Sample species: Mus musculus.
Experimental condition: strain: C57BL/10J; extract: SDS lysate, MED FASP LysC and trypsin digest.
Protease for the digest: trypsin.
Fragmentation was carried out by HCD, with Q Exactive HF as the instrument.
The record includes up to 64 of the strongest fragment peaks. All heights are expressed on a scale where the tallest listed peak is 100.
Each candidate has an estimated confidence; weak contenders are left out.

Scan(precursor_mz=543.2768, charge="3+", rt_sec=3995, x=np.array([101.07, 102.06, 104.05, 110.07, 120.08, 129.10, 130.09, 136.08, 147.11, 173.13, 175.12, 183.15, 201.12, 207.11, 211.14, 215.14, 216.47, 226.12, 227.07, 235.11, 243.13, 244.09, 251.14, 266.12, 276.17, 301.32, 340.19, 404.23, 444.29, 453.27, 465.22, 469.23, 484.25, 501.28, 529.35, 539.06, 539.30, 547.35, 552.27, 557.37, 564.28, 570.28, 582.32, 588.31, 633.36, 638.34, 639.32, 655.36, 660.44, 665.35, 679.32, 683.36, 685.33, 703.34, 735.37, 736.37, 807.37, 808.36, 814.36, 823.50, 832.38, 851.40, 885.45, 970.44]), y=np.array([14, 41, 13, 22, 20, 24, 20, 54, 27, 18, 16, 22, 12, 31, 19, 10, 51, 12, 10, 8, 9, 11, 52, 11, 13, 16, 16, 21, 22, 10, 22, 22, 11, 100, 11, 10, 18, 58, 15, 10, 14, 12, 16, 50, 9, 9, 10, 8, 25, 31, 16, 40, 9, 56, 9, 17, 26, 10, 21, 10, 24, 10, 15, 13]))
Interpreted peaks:
175.12 → y1
276.17 → y2
404.23 → y3
501.28 → y4
251.14 → y4^2
588.31 → y5
703.34 → y6
832.38 → y7
211.14 → b2
453.27 → b4
582.32 → b5
683.36 → b6
484.25 → y4-NH3
814.36 → y7-H2O
665.35 → b6-H2O
183.15 → a2
655.36 → a6
469.23 → internal PIEE
570.28 → internal PIEET
101.07 → immonium Q
102.06 → immonium E
Proposed peptide: LPIEETLEDSPQTR
Est. probability: 99%
Also possible: n/a
Modifications: none
Molecular formula: C69H114N18O27
Error: -0.9 ppm
Bond coverage: 11 of 13
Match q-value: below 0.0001
Precursor neutral mass: 1626.809 Da
Stretches of unproven order: L1-P2, I3-E4